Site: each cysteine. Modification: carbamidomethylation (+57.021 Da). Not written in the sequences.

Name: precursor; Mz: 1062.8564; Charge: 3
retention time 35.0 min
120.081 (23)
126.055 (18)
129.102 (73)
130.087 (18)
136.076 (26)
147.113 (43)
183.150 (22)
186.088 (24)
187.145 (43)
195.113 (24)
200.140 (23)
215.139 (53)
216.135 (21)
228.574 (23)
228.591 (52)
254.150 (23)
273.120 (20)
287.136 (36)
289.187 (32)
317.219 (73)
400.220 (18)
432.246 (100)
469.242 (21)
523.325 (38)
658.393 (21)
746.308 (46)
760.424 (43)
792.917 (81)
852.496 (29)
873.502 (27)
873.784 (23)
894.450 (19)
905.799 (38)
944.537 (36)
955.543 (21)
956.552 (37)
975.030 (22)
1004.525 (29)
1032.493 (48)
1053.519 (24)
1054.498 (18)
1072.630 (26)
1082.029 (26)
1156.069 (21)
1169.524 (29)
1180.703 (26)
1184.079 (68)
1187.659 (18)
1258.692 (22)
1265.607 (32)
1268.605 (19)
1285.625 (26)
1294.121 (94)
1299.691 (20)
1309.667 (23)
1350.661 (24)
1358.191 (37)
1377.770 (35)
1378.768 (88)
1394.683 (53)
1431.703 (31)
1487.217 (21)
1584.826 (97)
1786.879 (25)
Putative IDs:
* ITGQSLGYGFVNYSDPNDADKAINTLN[Deamidated]GLK | very high
Modified residues: deamidation on N27; Formula: C140H216N36O49; Error: -1.4 ppm; Share of listed intensity explained: 57%; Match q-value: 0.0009; Protein match: ELAV-like protein 3 (ELAVL3, Q14576); Location: 75-104; Species: Homo sapiens; Measured neutral mass: 3185.547 Da; Order not fixed by the main ion series: I1-T2, G3-Q4, G9-F10, N12-Y13, S14-D15, P16-D18, N24-L26, G28-L29
Peaks accounted for: imm F = 120.081 | y1-H2O = 129.102 | y1-NH3 = 130.087 | imm Y = 136.076 | y1 = 147.113 | int GQ = 186.088 | a2 = 187.145 | int KA = 200.140 | b2 = 215.139 | b3-H2O = 254.150 | int GQS = 273.120 | int TGQ = 287.136 | y3 = 317.219 | b4 = 400.220 | y4 = 432.246 | b5-H2O = 469.242 | y7 = 760.424 | y15++ = 792.917 | y8 = 873.502 | y9 = 944.537 | y19++ = 1032.493 | y10 = 1072.630 | y20++ = 1082.029 | y22++ = 1184.079 | y11 = 1187.659 | y12 = 1258.692 | y23++ = 1265.607 | y24++ = 1294.121 | y25++ = 1350.661 | y15 = 1584.826 | y17 = 1786.879

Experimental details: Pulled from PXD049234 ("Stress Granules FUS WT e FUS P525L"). Sample species: Homo sapiens. The sample: material: stress granule immunoprecipitate; genotype: FUS P525L; treatment: anti-GFP pull-down (GFP-G3BP1); stress: sodium arsenite 0.5 mM. Digestion of the proteins employed trypsin. Spectra were recorded on Orbitrap Exploris 480 using HCD fragmentation.